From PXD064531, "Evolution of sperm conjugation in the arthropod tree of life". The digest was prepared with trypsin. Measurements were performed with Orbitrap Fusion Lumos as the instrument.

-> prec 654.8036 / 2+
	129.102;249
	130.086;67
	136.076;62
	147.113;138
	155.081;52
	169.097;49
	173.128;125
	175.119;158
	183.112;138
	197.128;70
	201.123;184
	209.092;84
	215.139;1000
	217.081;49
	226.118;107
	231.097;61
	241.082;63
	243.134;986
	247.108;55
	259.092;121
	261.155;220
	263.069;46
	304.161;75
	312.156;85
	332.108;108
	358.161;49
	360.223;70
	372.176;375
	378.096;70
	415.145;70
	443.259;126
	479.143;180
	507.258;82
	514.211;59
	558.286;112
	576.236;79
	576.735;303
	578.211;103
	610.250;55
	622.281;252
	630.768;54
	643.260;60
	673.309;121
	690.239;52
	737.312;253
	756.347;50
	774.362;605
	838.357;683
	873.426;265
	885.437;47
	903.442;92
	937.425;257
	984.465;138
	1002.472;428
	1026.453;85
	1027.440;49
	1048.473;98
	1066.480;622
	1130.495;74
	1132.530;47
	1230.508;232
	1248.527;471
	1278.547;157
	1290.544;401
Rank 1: LEEVTDDM[Oxidation]VNK (confidence 99%)
Modified residues: oxidation on M8 | Calculated mass: 1307.5915 Da | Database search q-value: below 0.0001 | Source protein: 3-hydroxyisobutyryl-CoA hydrolase, mitochondrial (g.31990, A0A1B6H0K1) | Neutral mass: 1307.593 Da
Matched peaks: a2 at 215.139 | b2 at 243.134 | y7 at 838.357 | y9 at 1066.480 | y7-CH4SO at 774.362 | y9-CH4SO at 1002.472 | b3 at 372.176 | y8-CH4SO at 873.426 | y8 at 937.425 | y6 at 737.312 | y5 at 622.281 | y1-H2O at 129.102 | y2 at 261.155 | int VT at 201.123 | int TDDM[Oxidation] at 479.143 | y1 at 147.113 | int VT-H2O at 183.112 | y4-CH4SO at 443.259 | int VT-CO at 173.128 | y6-CH4SO at 673.309 | int EE at 259.092 | y5-CH4SO at 558.286 | int TDD at 332.108 | y9-H2O at 1048.473 | y4 at 507.258 | y3 at 360.223 | int DDM[Oxidation] at 378.096 | y1-NH3 at 130.086 | int EE-H2O at 241.082 | int EE-CO at 231.097 | int M[Oxidation]V at 247.108 | int EEV at 358.161 | int TD at 217.081 | int DM[Oxidation] at 263.069